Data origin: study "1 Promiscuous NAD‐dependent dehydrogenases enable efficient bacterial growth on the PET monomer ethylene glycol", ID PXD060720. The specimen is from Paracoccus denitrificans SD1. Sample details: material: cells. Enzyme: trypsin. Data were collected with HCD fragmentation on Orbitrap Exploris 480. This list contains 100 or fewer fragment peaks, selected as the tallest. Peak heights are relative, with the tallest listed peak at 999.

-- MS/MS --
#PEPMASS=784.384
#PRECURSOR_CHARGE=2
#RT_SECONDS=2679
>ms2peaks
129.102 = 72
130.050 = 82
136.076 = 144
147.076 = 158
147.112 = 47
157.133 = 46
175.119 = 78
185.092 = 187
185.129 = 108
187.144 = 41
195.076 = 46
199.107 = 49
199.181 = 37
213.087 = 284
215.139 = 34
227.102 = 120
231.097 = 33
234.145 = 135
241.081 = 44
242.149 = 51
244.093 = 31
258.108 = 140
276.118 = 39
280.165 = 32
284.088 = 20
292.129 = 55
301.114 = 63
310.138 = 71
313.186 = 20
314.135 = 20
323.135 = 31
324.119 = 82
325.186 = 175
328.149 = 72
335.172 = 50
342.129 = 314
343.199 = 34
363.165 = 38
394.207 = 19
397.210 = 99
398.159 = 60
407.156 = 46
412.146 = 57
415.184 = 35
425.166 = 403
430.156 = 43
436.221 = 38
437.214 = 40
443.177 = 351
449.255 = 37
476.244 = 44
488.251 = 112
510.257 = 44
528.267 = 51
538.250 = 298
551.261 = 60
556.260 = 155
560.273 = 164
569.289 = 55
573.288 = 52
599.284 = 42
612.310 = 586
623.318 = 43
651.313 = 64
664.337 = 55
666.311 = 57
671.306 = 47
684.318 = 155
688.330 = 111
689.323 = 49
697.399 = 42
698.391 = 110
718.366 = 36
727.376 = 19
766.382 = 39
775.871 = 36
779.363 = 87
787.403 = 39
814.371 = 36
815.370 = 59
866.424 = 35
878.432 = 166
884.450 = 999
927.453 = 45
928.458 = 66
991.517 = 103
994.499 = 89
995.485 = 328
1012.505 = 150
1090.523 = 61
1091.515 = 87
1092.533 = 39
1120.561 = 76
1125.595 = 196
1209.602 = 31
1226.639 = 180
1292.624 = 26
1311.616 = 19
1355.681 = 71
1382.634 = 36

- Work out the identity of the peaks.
  y1 +K at 147.112, y2 +S at 234.145, y3 +Y at 397.210, y4 +Y at 560.273, y5 +Q at 688.330, y6 +V at 787.403, y6^2 at 394.207, y7 +P at 884.450, y8 +Q at 1012.505, y9 +L at 1125.595, y10 +T at 1226.639, y11 +E at 1355.681, b2 +DP at 213.087, b3 +E at 342.129, b4 +T at 443.177, b5 +L at 556.260, b6 +Q at 684.318, y1-18 at 129.102, y5-17 at 671.306, y8-18 at 994.499, y8-17 at 995.485, b2-18 at 195.076, b3-18 at 324.119, b4-18 at 425.166, b5-18 at 538.250, b6-18 at 666.311, a2 at 185.092, a3 at 314.135, a4 at 415.184, a5 at 528.267, parent-17^2 at 775.871, int TL-28 at 187.144, int PE-28 at 199.107, int TL at 215.139, int PE at 227.102, int ET at 231.097, int LQ at 242.149, int QY at 292.129, int PET-18 at 310.138, int QPV at 325.186, int PET at 328.149, int TLQ at 343.199, int PVQY at 488.251, int PETLQ at 569.289, int PVQYY at 651.313, immonium Y at 136.076

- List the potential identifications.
  DPETLQPVQYYSK (near certain, 99%)

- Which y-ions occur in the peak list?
  y1, y2, y3, y4, y5, y6, y7, y8, y9, y10 and y11.

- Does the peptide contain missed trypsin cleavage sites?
  Missed sites: 0.

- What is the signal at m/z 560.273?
  m/z 560.273 is labelled y4, which refers to the last 4 residues (YYSK), charge 1+.

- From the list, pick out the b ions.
  b2, b3, b4, b5 and b6.